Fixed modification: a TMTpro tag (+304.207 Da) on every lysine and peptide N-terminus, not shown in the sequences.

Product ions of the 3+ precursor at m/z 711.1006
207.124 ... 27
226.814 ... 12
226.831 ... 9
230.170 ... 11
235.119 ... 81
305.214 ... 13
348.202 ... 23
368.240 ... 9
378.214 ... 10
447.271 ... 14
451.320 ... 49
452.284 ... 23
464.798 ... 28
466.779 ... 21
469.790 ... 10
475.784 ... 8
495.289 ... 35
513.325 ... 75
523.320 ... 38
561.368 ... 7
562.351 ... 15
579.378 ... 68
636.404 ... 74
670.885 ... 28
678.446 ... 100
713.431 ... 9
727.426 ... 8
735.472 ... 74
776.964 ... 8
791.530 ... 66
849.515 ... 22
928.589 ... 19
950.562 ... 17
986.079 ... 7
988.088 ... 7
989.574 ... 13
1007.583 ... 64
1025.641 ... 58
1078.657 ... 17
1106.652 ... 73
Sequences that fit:
* FALVNTGVPHLVQK (99%)
Chemical formula: C87[13C]14H165N21[15N]4O24 | Precursor mass error: -0.5 ppm | Bond coverage: 13 of 13 | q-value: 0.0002 | Source protein: Diaminopimelate epimerase (dapF, Q6MRN0) | Protein positions: 155-168 | Precursor neutral mass: 2130.280 Da | Residues the ladder does not order: none
Peak assignments: 451.320 -> y1+ | 579.378 -> y2+ | 678.446 -> y3+ | 791.530 -> y4+ | 928.589 -> y5+ | 464.798 -> y5++ | 1025.641 -> y6+ | 513.325 -> y6++ | 452.284 -> b1+ | 523.320 -> b2+ | 636.404 -> b3+ | 735.472 -> b4+ | 849.515 -> b5+ | 950.562 -> b6+ | 1007.583 -> b7+ | 1106.652 -> b8+ | 670.885 -> b10++ | 727.426 -> b11++ | 776.964 -> b12++ | 561.368 -> y2-H2O+ | 562.351 -> y2-NH3+ | 989.574 -> b7-H2O+ | 1078.657 -> a8+ | 207.124 -> int(PH-CO) | 235.119 -> int(PH) | 348.202 -> int(PHL) | 447.271 -> int(VPHL) | 305.214 -> tag ion

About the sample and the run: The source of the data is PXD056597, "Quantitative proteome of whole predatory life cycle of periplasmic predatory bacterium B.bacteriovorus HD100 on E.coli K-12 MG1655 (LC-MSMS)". Origin (species): Bdellovibrio bacteriovorus HD100. Digestion was done with trypsin. Data acquired on Orbitrap Fusion Lumos.